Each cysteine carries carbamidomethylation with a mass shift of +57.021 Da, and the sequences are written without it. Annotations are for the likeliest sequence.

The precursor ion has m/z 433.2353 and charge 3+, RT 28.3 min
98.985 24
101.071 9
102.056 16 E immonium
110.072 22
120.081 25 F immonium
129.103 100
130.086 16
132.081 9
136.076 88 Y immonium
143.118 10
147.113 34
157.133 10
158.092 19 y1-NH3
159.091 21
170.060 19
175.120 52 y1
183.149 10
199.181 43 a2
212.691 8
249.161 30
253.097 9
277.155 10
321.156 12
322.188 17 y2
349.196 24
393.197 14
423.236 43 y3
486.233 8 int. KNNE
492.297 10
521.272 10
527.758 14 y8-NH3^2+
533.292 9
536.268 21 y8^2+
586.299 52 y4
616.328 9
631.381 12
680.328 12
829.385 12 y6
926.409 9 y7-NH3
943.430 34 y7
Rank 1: LIKNNEYTFR
Assignment confidence: 0.99
Other possibilities: none close
Mods: none | Molecular formula: C59H92N16O17 | Calculated monoisotopic mass: 1296.6826 Da | Mass error: +1.1 ppm | Matched intensity: 50% | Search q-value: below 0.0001 | Protein: Titin (Ttn, A2ASS6) | Measured neutral mass: 1296.684 Da | Stretches of unproven order: N5-E6

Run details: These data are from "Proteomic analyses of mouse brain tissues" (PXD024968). The sample comes from Mus musculus. Protease for the digest: trypsin. Mass spectrometer: Q Exactive HF. Fragmentation method: HCD.